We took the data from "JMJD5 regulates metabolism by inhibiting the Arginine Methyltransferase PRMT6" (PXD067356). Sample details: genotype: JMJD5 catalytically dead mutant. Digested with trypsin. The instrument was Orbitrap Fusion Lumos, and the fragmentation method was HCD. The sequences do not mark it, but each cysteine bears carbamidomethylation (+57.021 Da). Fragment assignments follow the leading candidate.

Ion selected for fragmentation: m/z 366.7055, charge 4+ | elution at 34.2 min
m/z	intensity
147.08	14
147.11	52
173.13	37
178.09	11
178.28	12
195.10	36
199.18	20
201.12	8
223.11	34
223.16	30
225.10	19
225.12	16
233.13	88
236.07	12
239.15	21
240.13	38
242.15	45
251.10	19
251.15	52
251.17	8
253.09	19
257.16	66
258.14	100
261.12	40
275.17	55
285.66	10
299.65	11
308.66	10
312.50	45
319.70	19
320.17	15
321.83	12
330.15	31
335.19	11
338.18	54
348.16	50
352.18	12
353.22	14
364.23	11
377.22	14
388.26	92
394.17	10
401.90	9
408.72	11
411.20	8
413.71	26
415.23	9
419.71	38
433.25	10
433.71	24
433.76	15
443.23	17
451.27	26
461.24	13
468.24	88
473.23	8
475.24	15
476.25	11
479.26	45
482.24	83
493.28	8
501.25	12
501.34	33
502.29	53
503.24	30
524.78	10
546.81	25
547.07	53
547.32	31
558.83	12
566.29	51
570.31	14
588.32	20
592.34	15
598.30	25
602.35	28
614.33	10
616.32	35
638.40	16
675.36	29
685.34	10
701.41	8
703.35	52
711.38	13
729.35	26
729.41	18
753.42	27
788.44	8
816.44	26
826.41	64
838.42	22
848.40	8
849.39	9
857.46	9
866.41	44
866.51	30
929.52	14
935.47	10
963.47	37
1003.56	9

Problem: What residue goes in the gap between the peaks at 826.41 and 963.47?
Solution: The step is 137.06; histidine (H) has residue mass 137.06 and matches it.

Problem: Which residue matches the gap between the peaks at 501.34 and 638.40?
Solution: Between the peaks lies a gap of 137.06, matching histidine (H), for which the residue mass is 137.06.

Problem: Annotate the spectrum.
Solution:
147.11 → y(1) +K
275.17 → y(2) +Q
388.26 → y(3) +I
501.34 → y(4) +I
251.17 → y(4)++
638.40 → y(5) +H
319.70 → y(5)++
753.42 → y(6) +D
377.22 → y(6)++
866.51 → y(7) +L
433.76 → y(7)++
1003.56 → y(8) +H
502.29 → y(8)++
335.19 → y(8)+++
558.83 → y(9)++ +L
602.35 → y(10)++ +S
401.90 → y(10)+++
261.12 → b(2) +PY
348.16 → b(3) +S
461.24 → b(4) +L
598.30 → b(5) +H
299.65 → b(5)++
711.38 → b(6) +L
826.41 → b(7) +D
413.71 → b(7)++
963.47 → b(8) +H
482.24 → b(8)++
321.83 → b(8)+++
257.16 → y(2)-H2O
258.14 → y(2)-NH3
493.28 → y(8)-H2O++
330.15 → b(3)-H2O
443.23 → b(4)-H2O
473.23 → b(8)-H2O++
233.13 → a(2)
433.25 → a(4)
570.31 → a(5)
935.47 → a(8)
173.13 → internal SL-CO
201.12 → internal SL
223.11 → internal YS-CO
223.16 → internal LH-CO
225.10 → internal DH-CO
242.15 → internal IQ
251.10 → internal YS
251.15 → internal LH
253.09 → internal DH
320.17 → internal SLH-H2O
338.18 → internal SLH
364.23 → internal LHL
451.27 → internal SLHL
479.26 → internal LHLD
501.25 → internal YSLH
503.24 → internal HLDH

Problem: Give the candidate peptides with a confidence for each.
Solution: PYSLHLDHIIQK
Conf.: very strong, 99%
Alternatives: none in contention

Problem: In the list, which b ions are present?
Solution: b2, b3, b4, b5, b6, b7 and b8.